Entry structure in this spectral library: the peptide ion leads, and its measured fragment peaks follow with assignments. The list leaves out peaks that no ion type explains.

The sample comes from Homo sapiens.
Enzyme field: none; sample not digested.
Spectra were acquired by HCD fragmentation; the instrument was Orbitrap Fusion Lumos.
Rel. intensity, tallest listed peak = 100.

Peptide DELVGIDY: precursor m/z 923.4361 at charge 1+
217.082 7 <a2>
245.077 100 <b2>
270.181 14 <internal-LVG>
286.140 9 <internal-GID>
297.108 17 <y2>
358.161 81 <b3>
385.208 21 <internal-VGID>
439.219 8 <b4-H2O>
514.252 24 <b5>
Est. probability: 99%

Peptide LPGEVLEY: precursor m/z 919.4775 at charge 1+
136.076 4 <Y immonium>
183.149 16 <a2>
211.144 10 <b2>
268.165 10 <b3>
284.124 77 <internal-PGE>
286.140 12 <internal-GEV>
293.114 10 <y2-H2O>
342.203 13 <internal-EVL>
369.214 19 <a4>
379.197 18 <b4-H2O>
383.193 100 <internal-PGEV>
397.209 56 <b4>
468.282 62 <a5>
478.266 17 <b5-H2O>
496.277 74 <b5>
581.365 32 <a6>
609.360 11 <b6>
625.320 33 <internal-PGEVLE>
710.410 11 <a7>
738.405 15 <b7>
806.394 15 <y7>
Est. probability: 99%